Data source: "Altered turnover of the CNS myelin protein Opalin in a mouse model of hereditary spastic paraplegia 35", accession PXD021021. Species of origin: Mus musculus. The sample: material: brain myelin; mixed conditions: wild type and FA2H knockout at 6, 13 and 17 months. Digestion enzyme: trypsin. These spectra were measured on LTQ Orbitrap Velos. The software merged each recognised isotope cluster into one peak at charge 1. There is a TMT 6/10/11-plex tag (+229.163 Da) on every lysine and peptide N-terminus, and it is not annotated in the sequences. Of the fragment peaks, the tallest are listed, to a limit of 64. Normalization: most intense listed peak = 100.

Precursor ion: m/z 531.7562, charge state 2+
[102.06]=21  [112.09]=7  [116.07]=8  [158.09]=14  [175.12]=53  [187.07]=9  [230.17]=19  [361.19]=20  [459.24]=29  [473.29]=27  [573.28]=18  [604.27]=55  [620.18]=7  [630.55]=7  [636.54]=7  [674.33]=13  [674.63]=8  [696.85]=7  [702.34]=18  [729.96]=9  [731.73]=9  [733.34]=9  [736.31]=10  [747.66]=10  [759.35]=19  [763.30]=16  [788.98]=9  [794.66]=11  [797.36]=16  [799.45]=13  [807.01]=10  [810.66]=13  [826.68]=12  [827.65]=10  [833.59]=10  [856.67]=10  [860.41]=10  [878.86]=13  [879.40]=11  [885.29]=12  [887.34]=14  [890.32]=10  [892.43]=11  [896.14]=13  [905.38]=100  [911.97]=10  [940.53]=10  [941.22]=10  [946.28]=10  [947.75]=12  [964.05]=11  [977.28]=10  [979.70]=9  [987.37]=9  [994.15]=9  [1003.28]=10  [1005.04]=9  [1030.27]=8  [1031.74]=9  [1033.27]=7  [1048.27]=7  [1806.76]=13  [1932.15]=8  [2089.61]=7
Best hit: GGDGGEGER
Certainty: fairly confident
Monoisotopic mass: 1061.4941 Da | Explained intensity: 31% | Cleavages seen: 5 of 8 | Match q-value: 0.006 | From protein: Transcription elongation regulator 1 (Tcerg1, Q8CGF7) | Residues: 5-13 | Order not shown by the fragments: G1-D3
Annotation: 604.27 -> y6; 175.12 -> y1; 459.24 -> b3; 102.06 -> imm E; 361.19 -> y3; 230.17 -> tag ion; 759.35 -> b7; 573.28 -> b5; 702.34 -> b6; 158.09 -> y1-NH3; 674.33 -> a6; 112.09 -> imm R-NH3